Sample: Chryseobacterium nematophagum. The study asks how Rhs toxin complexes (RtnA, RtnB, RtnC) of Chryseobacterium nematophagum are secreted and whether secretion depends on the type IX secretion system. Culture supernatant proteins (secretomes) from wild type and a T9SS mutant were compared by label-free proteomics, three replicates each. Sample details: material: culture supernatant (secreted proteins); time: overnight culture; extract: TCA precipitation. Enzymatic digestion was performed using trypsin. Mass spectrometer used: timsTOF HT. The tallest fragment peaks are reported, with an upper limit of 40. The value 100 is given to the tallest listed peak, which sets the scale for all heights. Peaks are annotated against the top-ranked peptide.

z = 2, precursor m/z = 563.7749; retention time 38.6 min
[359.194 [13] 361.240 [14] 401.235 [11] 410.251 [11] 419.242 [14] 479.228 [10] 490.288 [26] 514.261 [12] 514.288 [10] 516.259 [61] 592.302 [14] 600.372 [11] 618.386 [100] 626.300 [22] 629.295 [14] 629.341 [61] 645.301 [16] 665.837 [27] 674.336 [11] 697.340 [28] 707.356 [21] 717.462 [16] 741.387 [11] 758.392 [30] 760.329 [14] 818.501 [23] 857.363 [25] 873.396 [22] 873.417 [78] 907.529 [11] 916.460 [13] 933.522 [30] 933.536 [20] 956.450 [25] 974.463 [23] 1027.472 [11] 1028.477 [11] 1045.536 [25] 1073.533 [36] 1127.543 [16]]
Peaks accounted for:
479.228  y_5
626.300  y_6
697.340  y_7
857.363  y_8
1027.472  y_10
1028.477  y_10 isotope
Candidates, best first:
* VGLC(cam)AFGMSGK (90%)
Precursor mass error: +3.7 ppm; Explained intensity: 11%; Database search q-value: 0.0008; Observed mass: 1125.535 Da; Residues whose order the peaks leave open: G2-L3, G7-K11